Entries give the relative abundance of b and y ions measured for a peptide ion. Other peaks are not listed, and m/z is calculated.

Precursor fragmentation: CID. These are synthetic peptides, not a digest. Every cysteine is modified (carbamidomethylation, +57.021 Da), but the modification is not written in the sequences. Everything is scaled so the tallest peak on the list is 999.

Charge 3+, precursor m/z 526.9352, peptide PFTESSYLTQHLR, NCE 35
175.119;12 = y(1)
213.135;5 = y(3)++
245.128;80 = b(2)
277.164;5 = y(4)++
288.203;46 = y(2)
327.688;52 = y(5)++
346.176;23 = b(3)
384.230;42 = y(6)++
425.262;84 = y(3)
465.761;24 = y(7)++
475.219;19 = b(4)
509.277;63 = y(8)++
552.793;70 = y(9)++
553.320;124 = y(4)
562.251;8 = b(5)
617.315;49 = y(10)++
646.301;36 = b(11)++
649.283;39 = b(6)
654.368;157 = y(5)
667.839;999 = y(11)++
702.843;20 = b(12)++
741.373;302 = y(12)++
767.452;41 = y(6)
812.346;42 = b(7)
925.430;13 = b(8)
930.516;10 = y(7)
1017.548;4 = y(8)
1026.478;3 = b(9)
1104.580;7 = y(9)
1154.536;2 = b(10)
1291.595;1 = b(11)

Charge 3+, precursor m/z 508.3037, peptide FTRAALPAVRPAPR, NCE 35
172.108;7 = y(3)++
175.119;89 = y(1)
203.116;13 = b(3)++
238.634;6 = b(4)++
249.123;62 = b(2)
272.172;117 = y(2)
274.153;18 = b(5)++
298.685;33 = y(5)++
330.695;27 = b(6)++
343.209;95 = y(3)
348.219;44 = y(6)++
379.221;127 = b(7)++
383.738;26 = y(7)++
405.224;220 = b(3)
414.740;159 = b(8)++
432.264;193 = y(8)++
440.262;903 = y(4)
464.274;126 = b(9)++
476.262;156 = b(4)
488.806;215 = y(9)++
524.325;356 = y(10)++
542.325;455 = b(10)++
547.299;144 = b(5)
559.843;999 = y(11)++
590.851;59 = b(11)++
596.363;48 = y(5)
626.370;408 = b(12)++
637.894;20 = y(12)++
660.383;623 = b(6)
674.896;207 = b(13)++
688.418;161 = y(13)++
695.431;51 = y(6)
757.436;16 = b(7)
766.468;10 = y(7)
828.473;248 = b(8)
863.521;12 = y(8)
927.541;81 = b(9)
1083.642;2 = b(10)
1118.679;2 = y(11)
1251.732;2 = b(12)

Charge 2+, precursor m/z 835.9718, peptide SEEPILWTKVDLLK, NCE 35
260.197;18 = y(2)
346.124;30 = b(3)
373.281;67 = y(3)
443.177;20 = b(4)
488.308;51 = y(4)
501.803;14 = y(8)++
556.261;48 = b(5)
558.345;79 = y(9)++
587.376;47 = y(5)
614.887;17 = y(10)++
649.835;11 = b(11)++
663.413;999 = y(11)++
669.345;110 = b(6)
706.377;30 = b(12)++
715.471;71 = y(6)
727.935;317 = y(12)++
762.919;18 = b(13)++
792.456;36 = y(13)++
816.519;325 = y(7)
855.425;83 = b(7)
956.472;34 = b(8)
1002.598;421 = y(8)
1084.567;21 = b(9)
1115.682;255 = y(9)
1183.636;47 = b(10)
1228.766;47 = y(10)
1298.663;124 = b(11)
1325.819;152 = y(11)
1411.747;55 = b(12)
1454.862;12 = y(12)
1524.831;70 = b(13)

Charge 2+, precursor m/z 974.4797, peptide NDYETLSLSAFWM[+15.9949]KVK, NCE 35
374.276;34 = y(3)
393.140;138 = b(3)
521.312;74 = y(4)
522.183;110 = b(4)
563.310;20 = y(9)++
623.231;115 = b(5)
663.368;67 = y(11)++
707.391;225 = y(5)
736.315;137 = b(6)
778.413;221 = y(13)++
823.347;134 = b(7)
851.893;75 = b(14)++
854.459;273 = y(6)
859.945;999 = y(14)++
901.427;214 = b(15)++
917.458;120 = y(15)++
925.496;504 = y(7)
936.431;151 = b(8)
1012.528;668 = y(8)
1023.463;39 = b(9)
1094.500;39 = b(10)
1125.613;368 = y(9)
1212.645;884 = y(10)
1241.568;78 = b(11)
1325.729;232 = y(11)
1426.776;221 = y(12)
1427.648;244 = b(12)
1555.819;73 = y(13)
1574.683;48 = b(13)
1702.778;19 = b(14)
1718.882;17 = y(14)
1801.847;166 = b(15)
1833.909;2 = y(15)

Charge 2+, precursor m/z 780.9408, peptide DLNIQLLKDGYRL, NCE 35
229.118;25 = b(2)
288.203;47 = y(2)
343.161;288 = b(3)
376.208;5 = y(6)++
432.751;5 = y(7)++
451.266;35 = y(3)
456.245;158 = b(4)
489.293;19 = y(8)++
508.288;999 = y(4)
527.301;2 = b(9)++
553.322;110 = y(9)++
555.811;1 = b(10)++
584.304;76 = b(5)
609.864;270 = y(10)++
623.315;647 = y(5)
637.343;5 = b(11)++
666.885;567 = y(11)++
697.388;238 = b(6)
715.394;472 = b(12)++
723.427;914 = y(12)++
751.410;708 = y(6)
810.472;119 = b(7)
864.494;752 = y(7)
938.567;33 = b(8)
977.578;666 = y(8)
1053.594;573 = b(9)
1105.636;711 = y(9)
1110.615;22 = b(10)
1218.720;115 = y(10)
1273.679;29 = b(11)
1332.763;39 = y(11)
1429.780;1 = b(12)

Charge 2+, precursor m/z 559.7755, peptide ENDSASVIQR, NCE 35
175.119;97 = y(1)
244.093;24 = b(2)
301.685;2 = y(5)++
303.178;470 = y(2)
337.203;1 = y(6)++
359.120;29 = b(3)
380.719;5 = y(7)++
416.262;952 = y(3)
438.233;12 = y(8)++
446.152;40 = b(4)
495.254;11 = y(9)++
515.330;364 = y(4)
517.189;117 = b(5)
602.362;999 = y(5)
604.221;43 = b(6)
673.399;297 = y(6)
703.289;76 = b(7)
760.431;136 = y(7)
816.373;43 = b(8)
875.458;136 = y(8)
944.432;54 = b(9)
989.501;4 = y(9)

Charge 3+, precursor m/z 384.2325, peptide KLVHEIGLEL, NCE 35
132.102;280 = y(1)
171.131;2 = b(3)++
239.660;1 = b(4)++
242.186;3 = b(2)
261.145;15 = y(2)
304.182;2 = b(5)++
360.724;5 = b(6)++
374.229;1 = y(3)
389.235;7 = b(7)++
405.721;1 = y(7)++
455.256;1 = y(8)++
478.314;4 = b(4)
510.298;999 = b(9)++
544.334;1 = y(5)
607.356;3 = b(5)
673.377;1 = y(6)
720.440;6 = b(6)
777.462;2 = b(7)
890.546;1 = b(8)

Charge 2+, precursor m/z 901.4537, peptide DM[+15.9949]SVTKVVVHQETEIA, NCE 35
263.070;18 = b(2)
332.182;40 = y(3)
350.102;24 = b(3)
433.229;13 = y(4)
449.170;21 = b(4)
488.263;24 = b(9)++
550.218;31 = b(5)
556.792;13 = b(10)++
562.272;7 = y(5)
620.821;52 = b(11)++
677.372;29 = y(12)++
678.313;34 = b(6)
685.343;112 = b(12)++
690.330;68 = y(6)
726.906;62 = y(13)++
735.867;65 = b(13)++
770.422;32 = y(14)++
777.381;109 = b(7)
800.388;791 = b(14)++
827.389;370 = y(7)
843.940;332 = y(15)++
856.930;999 = b(15)++
876.450;157 = b(8)
926.458;116 = y(8)
975.518;235 = b(9)
1025.526;76 = y(9)
1112.577;144 = b(10)
1124.595;61 = y(10)
1240.635;91 = b(11)
1252.690;24 = y(11)
1353.737;50 = y(12)
1369.678;40 = b(12)
1452.806;8 = y(13)
1470.726;7 = b(13)
1539.838;8 = y(14)
1599.768;10 = b(14)